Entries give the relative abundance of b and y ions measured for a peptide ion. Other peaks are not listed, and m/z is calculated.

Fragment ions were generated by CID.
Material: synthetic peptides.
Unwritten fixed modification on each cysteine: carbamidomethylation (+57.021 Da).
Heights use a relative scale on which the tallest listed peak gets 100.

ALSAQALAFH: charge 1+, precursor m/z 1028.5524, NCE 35
(303.15;4) = y2
(343.20;3) = b4
(374.18;14) = y3
(471.26;13) = b5
(487.27;24) = y4
(542.29;29) = b6
(558.30;22) = y5
(655.38;29) = b7
(686.36;8) = y6
(726.41;62) = b8
(757.40;26) = y7
(844.43;31) = y8
(873.48;100) = b9
(957.52;3) = y9

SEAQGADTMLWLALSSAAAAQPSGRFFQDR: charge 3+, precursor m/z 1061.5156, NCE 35
(416.18;5) = b4
(544.24;5) = b6
(555.28;5) = y9^2
(619.31;2) = y10^2
(654.83;5) = y11^2
(659.26;5) = b7
(690.34;5) = y12^2
(725.86;5) = y13^2
(760.31;5) = b8
(761.38;7) = y14^2
(804.90;12) = y15^2
(848.41;28) = y16^2
(891.35;7) = b9
(904.96;14) = y17^2
(940.47;42) = y18^2
(997.02;44) = y19^2
(1004.44;7) = b10
(1090.06;67) = y20^2
(1146.60;56) = y21^2
(1190.51;5) = b11
(1212.12;40) = y22^2
(1262.64;40) = y23^2
(1303.60;5) = b12
(1320.16;100) = y24^2
(1355.67;37) = y25^2
(1374.64;5) = b13

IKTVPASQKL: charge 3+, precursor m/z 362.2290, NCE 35
(132.10;6) = y1
(238.15;21) = y4^2
(242.19;9) = b2
(260.20;3) = y2
(270.18;15) = b5^2
(305.70;39) = b6^2
(322.19;100) = y6^2
(343.23;3) = b3
(349.22;9) = b7^2
(388.26;9) = y3
(413.25;6) = b8^2
(422.25;6) = y8^2
(442.30;36) = b4
(475.29;91) = y4
(477.29;24) = b9^2
(486.30;18) = y9^2
(546.32;24) = y5
(610.39;6) = b6
(643.38;6) = y6

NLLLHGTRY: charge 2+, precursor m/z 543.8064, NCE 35
(182.08;12) = y1
(228.13;17) = b2
(296.18;2) = b5^2
(317.16;16) = y5^2
(324.70;2) = b6^2
(338.18;5) = y2
(341.22;48) = b3
(373.70;9) = y6^2
(430.24;42) = y7^2
(439.23;12) = y3
(453.27;38) = b8^2
(454.30;28) = b4
(486.78;22) = y8^2
(496.25;57) = y4
(591.36;17) = b5
(633.31;100) = y5
(648.38;8) = b6
(746.39;84) = y6
(749.43;7) = b7
(859.48;33) = y7
(905.53;4) = b8
(972.56;1) = y8

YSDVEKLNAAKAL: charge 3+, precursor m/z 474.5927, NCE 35
(203.14;1) = y2
(251.10;20) = b2
(294.18;1) = y6^2
(331.23;2) = y3
(366.13;6) = b3
(402.27;6) = y4
(414.77;4) = y8^2
(418.21;3) = b7^2
(465.20;3) = b4
(479.29;2) = y9^2
(528.82;29) = y10^2
(586.34;100) = y11^2
(587.35;96) = y6
(594.24;3) = b5
(610.32;1) = b11^2
(629.85;72) = y12^2
(645.84;4) = b12^2
(700.44;2) = y7
(722.34;1) = b6

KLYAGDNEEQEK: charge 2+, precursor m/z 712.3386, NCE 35
(242.19;7) = b2
(276.16;3) = y2
(388.67;7) = y6^2
(404.21;6) = y3
(405.25;11) = b3
(476.29;17) = b4
(510.74;2) = b9^2
(533.26;18) = y4
(574.76;1) = b10^2
(591.75;8) = y10^2
(639.29;3) = b11^2
(648.34;40) = b6
(662.30;5) = y5
(762.38;3) = b7
(776.34;50) = y6
(891.37;30) = y7
(948.39;75) = y8
(1019.43;71) = y9
(1020.46;46) = b9
(1148.52;15) = b10
(1182.49;100) = y10
(1277.56;22) = b11
(1295.57;48) = y11

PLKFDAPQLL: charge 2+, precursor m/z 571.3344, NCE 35
(211.14;5) = b2
(245.19;8) = y2
(339.24;17) = b3
(373.24;3) = y3
(449.25;24) = b8^2
(466.27;3) = y8^2
(470.30;36) = y4
(486.31;5) = b4
(505.79;100) = b9^2
(522.81;2) = y9^2
(541.33;28) = y5
(601.33;26) = b5
(656.36;2) = y6
(672.37;41) = b6
(769.42;4) = b7
(803.43;6) = y7
(897.48;30) = b8
(931.52;16) = y8
(1010.57;3) = b9
(1044.61;2) = y9

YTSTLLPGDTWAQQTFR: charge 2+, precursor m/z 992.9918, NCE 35
(551.29;2) = y4
(566.28;2) = b5
(653.81;4) = y11^2
(679.37;14) = b6
(710.35;2) = y12^2
(750.39;3) = y6
(936.47;2) = y7
(948.47;4) = b9
(1037.52;4) = y8
(1049.52;2) = b10
(1209.56;2) = y10
(1235.59;1) = b11
(1306.63;100) = b12
(1419.70;12) = y12
(1532.79;3) = y13

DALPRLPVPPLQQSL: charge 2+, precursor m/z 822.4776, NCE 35
(553.31;2) = b5
(666.39;6) = b6
(672.90;56) = y12^2
(685.39;1) = y6
(713.41;7) = b13^2
(729.45;8) = y13^2
(756.93;8) = b14^2
(764.96;2) = y14^2
(782.44;100) = y7
(862.51;97) = b8
(959.57;1) = b9
(978.56;6) = y9
(1091.65;2) = y10
(1169.70;3) = b11
(1297.76;3) = b12
(1344.80;5) = y12